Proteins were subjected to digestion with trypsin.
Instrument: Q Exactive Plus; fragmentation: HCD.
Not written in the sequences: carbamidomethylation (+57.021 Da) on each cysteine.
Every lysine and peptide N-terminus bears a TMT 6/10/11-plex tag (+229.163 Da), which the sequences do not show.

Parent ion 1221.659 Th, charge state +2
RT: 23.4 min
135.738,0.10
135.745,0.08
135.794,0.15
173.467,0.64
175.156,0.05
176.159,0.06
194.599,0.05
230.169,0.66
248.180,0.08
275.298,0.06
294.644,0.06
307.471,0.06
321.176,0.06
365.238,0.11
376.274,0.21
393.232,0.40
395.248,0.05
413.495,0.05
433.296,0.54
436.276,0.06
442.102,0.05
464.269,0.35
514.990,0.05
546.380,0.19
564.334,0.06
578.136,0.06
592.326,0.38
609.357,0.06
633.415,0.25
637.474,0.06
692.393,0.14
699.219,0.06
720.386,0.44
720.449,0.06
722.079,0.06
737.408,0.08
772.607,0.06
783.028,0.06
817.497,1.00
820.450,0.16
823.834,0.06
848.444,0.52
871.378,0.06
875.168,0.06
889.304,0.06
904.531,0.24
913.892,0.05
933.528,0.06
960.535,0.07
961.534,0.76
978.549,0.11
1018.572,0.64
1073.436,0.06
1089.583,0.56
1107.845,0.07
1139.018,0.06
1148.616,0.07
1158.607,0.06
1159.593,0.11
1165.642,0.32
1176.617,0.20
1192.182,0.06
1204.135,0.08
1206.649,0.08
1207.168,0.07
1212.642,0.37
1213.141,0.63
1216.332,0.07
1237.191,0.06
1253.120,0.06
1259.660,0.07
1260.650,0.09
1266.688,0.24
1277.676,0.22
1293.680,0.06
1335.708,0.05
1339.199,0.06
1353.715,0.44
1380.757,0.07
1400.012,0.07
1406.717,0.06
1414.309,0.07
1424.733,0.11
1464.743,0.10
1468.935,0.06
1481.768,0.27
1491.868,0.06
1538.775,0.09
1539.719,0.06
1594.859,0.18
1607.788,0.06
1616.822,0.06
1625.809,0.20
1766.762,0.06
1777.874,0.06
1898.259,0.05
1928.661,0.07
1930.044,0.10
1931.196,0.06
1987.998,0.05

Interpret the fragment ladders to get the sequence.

The precursor sits at m/z 1221.659 with charge 2+, so the neutral mass is 2441.303 Da.

The y ions, taken from the C-terminus, build up from water plus a proton (19.018):
y1 376.274: +357.256 = K(+229.16)
y2 433.296: +57.022 = G
y3 546.380: +113.084 = L/I
y4 633.415: +87.035 = S
y5 720.449: +87.034 = S
y6 817.497: +97.048 = P
y7 904.531: +87.034 = S
y 1018.572: +114.041 = a gap consistent with N, or G + G
y 1165.642: +147.070 = F
y 1266.688: +101.046 = T
y 1353.715: +87.027 = S
y 1594.859: +241.144 = possibly L/I + Q
Last y ion to MH+: 847.45 = a stretch that the mass alone does not identify

Series: b; read from: N-terminus; start: a proton (1.007):
b1 393.232: +392.225 = Y with the terminal +229.16
b2 464.269: +71.037 = A
b3 592.326: +128.057 = Q
b4 720.386: +128.060 = Q
b5 848.444: +128.058 = Q
b6 961.534: +113.090 = L/I
b7 1089.583: +128.049 = Q
b8 1176.617: +87.034 = S
b9 1277.676: +101.059 = T
b10 1424.733: +147.057 = F
b11 1481.768: +57.035 = G
b12 1538.775: +57.007 = G
b13 1625.809: +87.034 = S

The matched sequence, YAQQQLQSTFGGSPSSLGK, has a theoretical mass of 2441.296 Da. The steps do not tell L from I, so the letters chosen there are not shown by the ladders.

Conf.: 90%
Peak assignments:
230.169 → tag ion
365.238 → a1
376.274 → y1
393.232 → b1
433.296 → y2
436.276 → a2
464.269 → b2
546.380 → y3
564.334 → a3
592.326 → b3
633.415 → y4
692.393 → a4
720.386 → b4
720.449 → y5
817.497 → y6
820.450 → a5
848.444 → b5
904.531 → y7
933.528 → a6
961.534 → b6
1018.572 → y9
1089.583 → b7
1148.616 → y10-NH3
1158.607 → b8-H2O
1159.593 → b8-NH3
1165.642 → y10
1176.617 → b8
1212.642 → parent-H2O++
1213.141 → parent-NH3++
1259.660 → b9-H2O
1260.650 → b9-NH3
1266.688 → y11
1277.676 → b9
1335.708 → y12-H2O
1353.715 → y12
1406.717 → b10-H2O
1424.733 → b10
1481.768 → b11
1538.775 → b12
1594.859 → y14
1607.788 → b13-H2O
1625.809 → b13